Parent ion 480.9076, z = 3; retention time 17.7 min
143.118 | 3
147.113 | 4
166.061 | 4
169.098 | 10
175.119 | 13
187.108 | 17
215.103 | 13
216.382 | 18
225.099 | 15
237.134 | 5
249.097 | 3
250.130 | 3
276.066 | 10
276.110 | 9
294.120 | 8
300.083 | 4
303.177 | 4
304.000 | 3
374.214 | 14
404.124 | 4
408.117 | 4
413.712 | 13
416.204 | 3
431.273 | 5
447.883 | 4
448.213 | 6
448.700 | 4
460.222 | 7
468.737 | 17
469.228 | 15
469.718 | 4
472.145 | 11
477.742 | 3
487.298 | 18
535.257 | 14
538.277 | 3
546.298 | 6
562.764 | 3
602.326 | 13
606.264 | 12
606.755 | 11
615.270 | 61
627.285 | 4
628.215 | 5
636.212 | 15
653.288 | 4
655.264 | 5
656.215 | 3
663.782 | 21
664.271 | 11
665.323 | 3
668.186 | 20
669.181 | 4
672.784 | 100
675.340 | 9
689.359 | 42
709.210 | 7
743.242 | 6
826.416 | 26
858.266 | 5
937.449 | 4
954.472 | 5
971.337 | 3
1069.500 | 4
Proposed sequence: VHEGETIEDGAKR [0.90]
Calculated mass: 1439.7005 Da
Backbone bonds with an ion: 8 of 12
Source protein: Oxidized purine nucleoside triphosphate hydrolase (NUDT1, A0AAA9TBL4)
Location: 39-51
Residues the ladder does not order: G4-T6, G10-K12
Labelled peaks:
175.119: y1
237.134: b2
431.273: y4
447.883: y12(3+)
448.213: b8(2+)
538.277: y10(2+)
546.298: y5
653.288: b6
675.340: y6
Further peaks fit a co-eluting peptide: VDC[Carbamidomethyl]DQHSDIAQR, 3+, precursor 481.88. Ions: b2 215.103, y2 303.177, y3 374.214, y4 487.298, y5 602.326, y6 689.359, y7 826.416, y8 954.472, y9 1069.500

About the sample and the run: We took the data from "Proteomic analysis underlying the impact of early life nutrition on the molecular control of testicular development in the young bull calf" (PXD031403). This one is from Bos taurus. Digestion of the proteins employed trypsin. Measured on Q Exactive (HCD).